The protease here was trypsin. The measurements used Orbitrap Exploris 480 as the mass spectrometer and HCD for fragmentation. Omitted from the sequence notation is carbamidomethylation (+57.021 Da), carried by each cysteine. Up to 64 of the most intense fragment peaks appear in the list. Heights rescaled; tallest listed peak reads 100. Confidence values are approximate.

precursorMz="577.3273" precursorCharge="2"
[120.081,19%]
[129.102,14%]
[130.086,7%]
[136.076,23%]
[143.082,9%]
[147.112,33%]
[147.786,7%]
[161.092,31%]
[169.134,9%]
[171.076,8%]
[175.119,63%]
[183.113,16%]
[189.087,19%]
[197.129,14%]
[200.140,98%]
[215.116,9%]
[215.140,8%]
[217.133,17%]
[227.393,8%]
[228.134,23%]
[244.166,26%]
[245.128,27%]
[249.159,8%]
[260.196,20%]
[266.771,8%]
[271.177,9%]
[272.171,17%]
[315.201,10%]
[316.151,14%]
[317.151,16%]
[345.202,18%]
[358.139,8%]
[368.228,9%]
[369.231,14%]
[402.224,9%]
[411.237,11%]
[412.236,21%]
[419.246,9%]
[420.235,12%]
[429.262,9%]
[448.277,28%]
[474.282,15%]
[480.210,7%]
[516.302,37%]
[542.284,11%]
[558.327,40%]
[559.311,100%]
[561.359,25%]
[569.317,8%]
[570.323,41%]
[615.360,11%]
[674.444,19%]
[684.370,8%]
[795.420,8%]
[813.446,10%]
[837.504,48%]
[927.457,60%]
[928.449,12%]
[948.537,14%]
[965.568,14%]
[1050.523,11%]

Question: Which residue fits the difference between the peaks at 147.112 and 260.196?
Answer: Observed difference: 113.084. Matching residue: leucine or isoleucine (L/I). Residue mass: 113.084.

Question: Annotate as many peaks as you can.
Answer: 837.504 [y7]; 147.112 [y1]; 161.092 [a2]; 448.277 [y4]; 561.359 [y5]; 136.076 [immonium Y]; 260.196 [y2]; 189.087 [b2]; 674.444 [y6]; 317.151 [b3]; 474.282 [y8-H2O++]; 129.102 [y1-H2O]; 948.537 [y8-NH3]; 965.568 [y8]; 171.076 [b2-H2O]; 480.210 [b4]; 130.086 [y1-NH3]

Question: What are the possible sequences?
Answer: TSQYLLSTLK
Reliability: 99%

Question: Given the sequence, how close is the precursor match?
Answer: Since the calculated m/z is 577.3268, the error works out to +0.9 ppm.

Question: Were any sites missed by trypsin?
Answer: The peptide contains none.